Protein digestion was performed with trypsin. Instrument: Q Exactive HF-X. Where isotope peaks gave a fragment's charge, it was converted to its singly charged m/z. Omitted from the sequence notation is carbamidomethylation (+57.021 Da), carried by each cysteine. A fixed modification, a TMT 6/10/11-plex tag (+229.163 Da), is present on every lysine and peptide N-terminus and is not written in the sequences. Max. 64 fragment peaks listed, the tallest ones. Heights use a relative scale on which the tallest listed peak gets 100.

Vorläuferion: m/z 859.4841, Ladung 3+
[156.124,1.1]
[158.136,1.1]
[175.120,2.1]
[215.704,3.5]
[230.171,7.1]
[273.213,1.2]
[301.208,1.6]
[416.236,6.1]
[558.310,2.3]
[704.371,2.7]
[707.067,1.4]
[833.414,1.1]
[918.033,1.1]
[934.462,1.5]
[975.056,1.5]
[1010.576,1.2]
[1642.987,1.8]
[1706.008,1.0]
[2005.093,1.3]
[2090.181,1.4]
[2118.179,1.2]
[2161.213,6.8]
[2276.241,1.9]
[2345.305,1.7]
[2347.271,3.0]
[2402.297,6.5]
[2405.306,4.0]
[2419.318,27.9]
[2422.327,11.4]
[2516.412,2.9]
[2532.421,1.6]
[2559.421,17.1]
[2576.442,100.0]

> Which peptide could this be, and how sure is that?
ADAAANQGKKTESASVQGR, probability 99%

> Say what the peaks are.
175.120 is y(1); 704.371 is y(7); 833.414 is y(8); 934.462 is y(9); 1706.008 is y(12); 2090.181 is y(16); 2161.213 is y(17); 2276.241 is y(18); 301.208 is b(1); 416.236 is b(2); 558.310 is b(4); 1642.987 is b(10); 2118.179 is b(15); 2345.305 is b(17); 273.213 is a(1); 2576.442 is parent; 230.171 is cleaved tag

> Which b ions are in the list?
b1, b2, b4, b10, b15 and b17.